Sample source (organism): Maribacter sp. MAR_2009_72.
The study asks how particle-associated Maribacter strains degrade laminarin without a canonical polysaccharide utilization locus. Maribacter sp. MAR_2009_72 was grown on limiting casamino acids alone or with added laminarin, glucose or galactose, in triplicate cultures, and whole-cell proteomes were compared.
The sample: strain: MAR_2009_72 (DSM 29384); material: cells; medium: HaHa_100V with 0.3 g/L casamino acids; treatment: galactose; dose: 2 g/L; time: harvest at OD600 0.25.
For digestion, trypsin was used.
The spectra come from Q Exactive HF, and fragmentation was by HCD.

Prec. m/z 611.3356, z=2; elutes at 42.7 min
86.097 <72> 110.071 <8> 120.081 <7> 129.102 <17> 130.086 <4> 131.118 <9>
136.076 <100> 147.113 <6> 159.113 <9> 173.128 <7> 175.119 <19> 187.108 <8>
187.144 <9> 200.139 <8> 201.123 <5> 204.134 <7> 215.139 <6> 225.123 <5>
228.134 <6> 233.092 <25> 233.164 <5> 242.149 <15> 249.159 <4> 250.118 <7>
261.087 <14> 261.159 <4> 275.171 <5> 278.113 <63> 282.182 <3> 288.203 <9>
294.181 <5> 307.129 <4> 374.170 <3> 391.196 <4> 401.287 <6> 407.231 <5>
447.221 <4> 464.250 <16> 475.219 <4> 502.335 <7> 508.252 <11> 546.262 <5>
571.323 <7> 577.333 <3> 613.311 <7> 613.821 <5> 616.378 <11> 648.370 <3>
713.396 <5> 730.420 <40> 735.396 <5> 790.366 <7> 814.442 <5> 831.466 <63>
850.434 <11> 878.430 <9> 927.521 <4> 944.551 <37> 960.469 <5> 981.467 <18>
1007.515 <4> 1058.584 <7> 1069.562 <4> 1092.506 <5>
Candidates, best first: {"YNLTNNTILR": "high, 99%"}
Modifications: none; Error: +4.3 ppm; Backbone bonds with an ion: 9 of 9; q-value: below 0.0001; Observed mass: 1220.657 Da
Identified fragments:
86.097 <72>(L/I immonium) 110.071 <8>(none) 120.081 <7>(none) 129.102 <17>(none) 130.086 <4>(none) 131.118 <9>(none)
136.076 <100>(Y immonium) 147.113 <6>(none) 159.113 <9>(none) 173.128 <7>(none) 175.119 <19>(y1) 187.108 <8>(none)
187.144 <9>(int(LT-CO)) 200.139 <8>(int(NL-CO)) 201.123 <5>(none) 204.134 <7>(none) 215.139 <6>(int(LT)) 225.123 <5>(none)
228.134 <6>(int(NL)) 233.092 <25>(none) 233.164 <5>(none) 242.149 <15>(none) 249.159 <4>(none) 250.118 <7>(a2)
261.087 <14>(b2-NH3) 261.159 <4>(none) 275.171 <5>(none) 278.113 <63>(b2) 282.182 <3>(none) 288.203 <9>(y2)
294.181 <5>(none) 307.129 <4>(none) 374.170 <3>(b3-NH3) 391.196 <4>(b3) 401.287 <6>(y3) 407.231 <5>(y7-H2O^2)
447.221 <4>(none) 464.250 <16>(none) 475.219 <4>(b4-NH3) 502.335 <7>(y4) 508.252 <11>(none) 546.262 <5>(none)
571.323 <7>(none) 577.333 <3>(none) 613.311 <7>(none) 613.821 <5>(none) 616.378 <11>(y5) 648.370 <3>(none)
713.396 <5>(y6-NH3) 730.420 <40>(y6) 735.396 <5>(none) 790.366 <7>(none) 814.442 <5>(y7-NH3) 831.466 <63>(y7)
850.434 <11>(none) 878.430 <9>(none) 927.521 <4>(y8-NH3) 944.551 <37>(y8) 960.469 <5>(none) 981.467 <18>(none)
1007.515 <4>(none) 1058.584 <7>(y9) 1069.562 <4>(none) 1092.506 <5>(none)